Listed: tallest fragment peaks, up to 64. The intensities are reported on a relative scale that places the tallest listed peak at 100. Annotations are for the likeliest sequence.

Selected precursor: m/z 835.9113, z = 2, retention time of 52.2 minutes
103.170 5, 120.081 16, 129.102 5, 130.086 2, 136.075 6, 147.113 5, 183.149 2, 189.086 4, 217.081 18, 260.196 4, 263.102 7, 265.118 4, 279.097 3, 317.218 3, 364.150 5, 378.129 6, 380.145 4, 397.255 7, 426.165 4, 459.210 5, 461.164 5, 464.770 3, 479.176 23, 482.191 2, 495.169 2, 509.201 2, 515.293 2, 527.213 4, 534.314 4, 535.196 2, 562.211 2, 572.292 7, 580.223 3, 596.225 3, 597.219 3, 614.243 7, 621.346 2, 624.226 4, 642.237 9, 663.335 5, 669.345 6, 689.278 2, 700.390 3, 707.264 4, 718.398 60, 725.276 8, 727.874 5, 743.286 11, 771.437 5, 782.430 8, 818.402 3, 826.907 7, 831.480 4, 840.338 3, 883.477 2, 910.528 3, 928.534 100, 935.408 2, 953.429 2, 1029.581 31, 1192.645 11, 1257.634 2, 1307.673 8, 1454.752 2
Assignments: 147.113 (y1), 260.196 (y2), 397.255 (y3), 534.314 (y4), 621.346 (y5), 718.398 (y6), 831.480 (y7), 928.534 (y8), 464.770 (y8^2), 1029.581 (y9), 515.293 (y9^2), 1192.645 (y10), 1307.673 (y11), 1454.752 (y12), 727.874 (y12^2), 217.081 (b2), 364.150 (b3), 479.176 (b4), 642.237 (b5), 743.286 (b6), 840.338 (b7), 953.429 (b8), 129.102 (y1-18), 130.086 (y1-17), 700.390 (y6-18), 910.528 (y8-18), 461.164 (b4-18), 624.226 (b5-18), 725.276 (b6-18), 935.408 (b8-18), 189.086 (a2), 614.243 (a5), 826.907 (parent-18^2), 263.102 (int(DF)), 265.118 (int(YT)), 279.097 (int(DY)), 378.129 (int(DFD)), 380.145 (int(DYT)), 426.165 (int(FDY)), 459.210 (int(PSHH)), 527.213 (int(FDYT)), 572.292 (int(PSHHI)), 669.345 (int(PIPSHH)), 120.081 (imm F), 136.075 (imm Y)
Best hit: TDFDYTPIPSHHIK (prob. 0.99)
Modified residues: none
Elemental formula: C77H111N19O23
Calculated monoisotopic mass: 1669.8100 Da
Precursor error: -1.2 ppm
Explained intensity: 87%
Neutral mass: 1669.808 Da

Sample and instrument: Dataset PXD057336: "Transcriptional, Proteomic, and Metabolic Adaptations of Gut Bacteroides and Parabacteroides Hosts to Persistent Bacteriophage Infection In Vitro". The digest was prepared with trypsin. The fragmentation method was HCD, and the measurements were made on Orbitrap Exploris 480.